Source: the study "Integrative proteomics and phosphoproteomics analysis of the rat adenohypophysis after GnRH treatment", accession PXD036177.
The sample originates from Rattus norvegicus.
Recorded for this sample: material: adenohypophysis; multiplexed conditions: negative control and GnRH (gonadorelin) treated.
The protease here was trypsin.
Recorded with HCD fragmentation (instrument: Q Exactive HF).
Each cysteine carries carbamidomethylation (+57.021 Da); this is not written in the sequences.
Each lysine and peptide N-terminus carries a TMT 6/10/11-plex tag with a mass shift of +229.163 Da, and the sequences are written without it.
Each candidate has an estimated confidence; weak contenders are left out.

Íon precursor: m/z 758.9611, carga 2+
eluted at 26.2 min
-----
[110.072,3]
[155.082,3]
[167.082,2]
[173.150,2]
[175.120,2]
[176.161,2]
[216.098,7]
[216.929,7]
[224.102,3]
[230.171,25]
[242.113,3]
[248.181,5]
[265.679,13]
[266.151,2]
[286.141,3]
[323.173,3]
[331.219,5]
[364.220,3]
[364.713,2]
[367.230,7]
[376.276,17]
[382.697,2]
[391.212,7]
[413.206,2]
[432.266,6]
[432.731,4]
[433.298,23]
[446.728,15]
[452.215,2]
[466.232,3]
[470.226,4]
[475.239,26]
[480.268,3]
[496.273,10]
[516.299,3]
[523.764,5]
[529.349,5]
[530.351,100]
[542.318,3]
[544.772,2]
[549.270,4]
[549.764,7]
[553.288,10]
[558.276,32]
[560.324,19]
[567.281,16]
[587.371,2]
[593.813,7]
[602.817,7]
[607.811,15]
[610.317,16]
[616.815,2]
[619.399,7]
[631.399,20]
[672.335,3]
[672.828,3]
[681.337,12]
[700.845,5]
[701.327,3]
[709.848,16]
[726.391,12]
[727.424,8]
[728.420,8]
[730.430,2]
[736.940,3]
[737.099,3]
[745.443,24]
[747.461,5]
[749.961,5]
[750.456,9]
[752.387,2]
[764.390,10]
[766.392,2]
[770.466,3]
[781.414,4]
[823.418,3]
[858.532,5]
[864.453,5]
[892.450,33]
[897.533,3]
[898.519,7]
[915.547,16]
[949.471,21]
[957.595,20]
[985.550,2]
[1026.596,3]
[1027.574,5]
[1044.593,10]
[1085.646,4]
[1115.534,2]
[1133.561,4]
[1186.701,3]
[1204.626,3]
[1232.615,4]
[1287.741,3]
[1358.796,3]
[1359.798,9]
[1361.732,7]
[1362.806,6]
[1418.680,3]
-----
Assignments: 376.276 (y1), 433.298 (y2), 619.399 (y4), 747.461 (y5), 957.595 (y7), 1085.646 (y8), 1186.701 (y9), 331.219 (b1), 432.266 (b2), 560.324 (b3), 770.466 (b5), 898.519 (b6), 985.550 (b7), 730.430 (y5-NH3), 542.318 (b3-H2O), 749.961 (precursor-H2O²⁺), 230.171 (cleaved tag), 750.456 (precursor-H2O²⁺ iso1)
Rank 1: TTQPIQSVGK
P(correct): 0.99
Mods: only the fixed ones
Formula: C61[13C]8H119N15[15N]2O20
Precursor error: +3.3 ppm
Bonds covered: 8 of 9
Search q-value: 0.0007
Source protein: RB binding protein 6, ubiquitin ligase (Rbbp6, A0ABK0LEQ4)
Position in protein: 1372-1381
Organism: Rattus norvegicus
Observed mass: 1515.908 Da
Residues the ladder does not order: P4-I5